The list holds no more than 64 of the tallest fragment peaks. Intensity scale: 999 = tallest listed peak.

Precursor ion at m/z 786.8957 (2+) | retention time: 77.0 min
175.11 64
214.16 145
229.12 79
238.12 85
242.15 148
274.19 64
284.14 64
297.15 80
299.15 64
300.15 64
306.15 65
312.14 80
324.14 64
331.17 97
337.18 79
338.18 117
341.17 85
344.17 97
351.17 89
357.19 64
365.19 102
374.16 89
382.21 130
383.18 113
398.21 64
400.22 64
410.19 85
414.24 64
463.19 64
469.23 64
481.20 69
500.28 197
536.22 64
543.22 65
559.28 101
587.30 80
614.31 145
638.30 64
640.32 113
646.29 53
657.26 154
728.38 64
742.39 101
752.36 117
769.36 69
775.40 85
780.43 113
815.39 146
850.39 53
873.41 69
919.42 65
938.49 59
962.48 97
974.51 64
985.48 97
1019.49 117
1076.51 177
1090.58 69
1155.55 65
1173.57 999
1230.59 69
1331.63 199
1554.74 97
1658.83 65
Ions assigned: y2+ +VR (274.19), y4+ +PE (500.28), y5+ +N (614.31), y6+ +N (728.38), y7+ +S (815.39), y8+ +F (962.48), y9+ +G (1019.49), y10+ +G (1076.51), y11+ +P (1173.57), y13+ +GT (1331.63), b2+ +QL (242.15), b4+ +GT (400.22), y11-H2O+ (1155.55), b4-H2O+ (382.21), a2+ (214.16), int. EV (229.12)
Top candidate: QLGTPGGFSNNPEVR (99%)
Elemental formula: C67H105N21O23; Calculated monoisotopic mass: 1571.7692 Da; Share of listed intensity explained: 42%; Bonds covered: 10 of 14

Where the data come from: Sediment microbial proteins extracted, stacking SDS-PAGE gel, in-gel trypsin digestion, C18 StageTip desalting, nanoLC C18 (75 µm x 15 cm) on TripleTOF 5600, searched against site metagenomes. Experimental condition: organism: marine sediment microbial community; material: marine sediment proteome. Digestion protease: trypsin. The spectra were recorded on TripleTOF 5600.